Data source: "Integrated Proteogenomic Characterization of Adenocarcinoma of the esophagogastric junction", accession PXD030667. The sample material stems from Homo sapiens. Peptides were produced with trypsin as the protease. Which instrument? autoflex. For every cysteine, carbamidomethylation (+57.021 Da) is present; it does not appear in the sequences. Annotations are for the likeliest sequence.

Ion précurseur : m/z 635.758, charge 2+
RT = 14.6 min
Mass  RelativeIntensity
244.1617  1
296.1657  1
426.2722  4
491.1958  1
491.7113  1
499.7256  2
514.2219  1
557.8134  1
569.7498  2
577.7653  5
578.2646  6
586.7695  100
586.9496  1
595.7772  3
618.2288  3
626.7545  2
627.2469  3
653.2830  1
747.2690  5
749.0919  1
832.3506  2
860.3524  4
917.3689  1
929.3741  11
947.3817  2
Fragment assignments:
244.1617 y2
426.2722 y4-98
586.7695 prec-98^2
618.2288 b5
626.7545 prec-18^2
627.2469 prec-17^2
653.2830 y5
747.2690 b6
860.3524 b7
929.3741 b8-98
Top hit: CGERDELS(+79.97)PK
ID confidence: 90%
Modified residues: phosphorylation on S8
Molecular formula: C47H80N15O22PS
Theoretical neutral mass: 1269.5061 Da
Intensity explained: 81%
Bond coverage: 4 of 9
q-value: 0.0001
Protein: NGFI-A-binding protein 1 (NAB1, Q13506)
Residues: 321-330
Organism: Homo sapiens